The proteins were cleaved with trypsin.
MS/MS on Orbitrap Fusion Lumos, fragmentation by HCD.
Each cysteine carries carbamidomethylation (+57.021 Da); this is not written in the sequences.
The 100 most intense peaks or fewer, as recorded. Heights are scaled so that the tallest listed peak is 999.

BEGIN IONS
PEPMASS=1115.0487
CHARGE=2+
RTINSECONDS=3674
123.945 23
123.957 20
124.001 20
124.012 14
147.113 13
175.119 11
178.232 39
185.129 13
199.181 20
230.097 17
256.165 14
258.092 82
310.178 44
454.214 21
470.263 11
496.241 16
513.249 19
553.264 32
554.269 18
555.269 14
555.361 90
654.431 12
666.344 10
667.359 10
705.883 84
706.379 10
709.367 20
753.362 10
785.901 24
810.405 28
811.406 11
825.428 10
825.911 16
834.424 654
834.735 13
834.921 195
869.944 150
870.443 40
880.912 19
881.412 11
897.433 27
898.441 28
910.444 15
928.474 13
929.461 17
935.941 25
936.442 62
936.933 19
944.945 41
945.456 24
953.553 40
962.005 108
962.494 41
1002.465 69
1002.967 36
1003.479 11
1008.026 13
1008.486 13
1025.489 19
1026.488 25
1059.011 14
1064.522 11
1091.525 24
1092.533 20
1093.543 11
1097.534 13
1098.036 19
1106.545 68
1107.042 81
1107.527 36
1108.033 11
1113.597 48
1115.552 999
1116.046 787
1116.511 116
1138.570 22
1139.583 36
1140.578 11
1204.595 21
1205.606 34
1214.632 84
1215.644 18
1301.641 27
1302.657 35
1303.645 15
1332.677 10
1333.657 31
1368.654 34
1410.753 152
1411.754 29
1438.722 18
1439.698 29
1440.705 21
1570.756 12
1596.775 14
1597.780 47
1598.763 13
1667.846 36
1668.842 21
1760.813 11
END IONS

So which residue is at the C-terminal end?
Residue: lysine (K).

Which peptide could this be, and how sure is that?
{"LIDQYGTHYLQSGSLGGEYK": "99%"}

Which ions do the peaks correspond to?
* 1107.04 = p-NH3 2+ M+1
* 1106.55 = p-NH3 2+
* 310.18 = y2
* 553.26 = y5
* 898.44 = y9 M+1
* 810.41 = y8
* 897.43 = y9
* 1301.64 = y12
* 935.94 = y17-NH3 2+
* 1091.53 = b9
* 1138.57 = y11
* 1204.60 = b10
* 199.18 = a2
* 1092.53 = b9 M+1
* 513.25 = y10 2+
* 1025.49 = y10
* 1438.72 = y13
* 554.27 = y5 M+1
* 496.24 = y4
* 910.44 = b8-H2O
* 1596.78 = y15
* 147.11 = y1
* 1008.49 = y10-NH3
* 470.26 = b4
* 811.41 = y8 M+1
* 1093.54 = b9 M+2
* 666.34 = y6
* 1332.68 = b11

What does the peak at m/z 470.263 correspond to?
Ion b4 is the peak at m/z 470.263: the first 4 residues (LIDQ), charge 1+.

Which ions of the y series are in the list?
y1, y2, y4, y5, y6, y8, y9, y10, y11, y12, y13 and y15.

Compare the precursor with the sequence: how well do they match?
Against the calculated m/z of 1115.0448, the error is +3.5 ppm.